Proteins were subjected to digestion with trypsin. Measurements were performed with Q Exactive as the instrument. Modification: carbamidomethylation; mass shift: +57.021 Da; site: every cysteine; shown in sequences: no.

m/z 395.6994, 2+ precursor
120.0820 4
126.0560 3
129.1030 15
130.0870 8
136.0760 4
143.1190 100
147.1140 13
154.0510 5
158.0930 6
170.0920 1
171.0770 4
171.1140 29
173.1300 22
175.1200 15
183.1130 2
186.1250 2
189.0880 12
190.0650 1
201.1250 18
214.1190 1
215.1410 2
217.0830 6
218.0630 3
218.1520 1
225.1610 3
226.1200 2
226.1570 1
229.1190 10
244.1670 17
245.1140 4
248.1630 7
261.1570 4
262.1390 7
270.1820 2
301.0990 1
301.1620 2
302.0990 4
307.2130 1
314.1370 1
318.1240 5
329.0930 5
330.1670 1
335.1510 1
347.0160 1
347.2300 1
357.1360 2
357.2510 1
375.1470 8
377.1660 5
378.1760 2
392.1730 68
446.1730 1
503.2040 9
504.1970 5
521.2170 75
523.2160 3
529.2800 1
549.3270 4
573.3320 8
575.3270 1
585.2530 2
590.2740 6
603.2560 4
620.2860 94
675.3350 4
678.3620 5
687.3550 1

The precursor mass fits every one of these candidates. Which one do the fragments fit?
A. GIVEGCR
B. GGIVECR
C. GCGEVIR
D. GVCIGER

The answer is A. b and y ion matches: 7 for A, 2 for B, 3 for C and 1 for D.

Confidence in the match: 99%
Ions assigned: y1+ at 175.1200 | y2+ at 335.1510 | y3+ at 392.1730 | y4+ at 521.2170 | y5+ at 620.2860 | b2+ at 171.1140 | b3+ at 270.1820 | y1-NH3+ at 158.0930 | y2-NH3+ at 318.1240 | y3-NH3+ at 375.1470 | y4-H2O+ at 503.2040 | y5-NH3+ at 603.2560 | a2+ at 143.1190 | internal VE-CO at 201.1250 | internal VE at 229.1190 | internal VEGC at 446.1730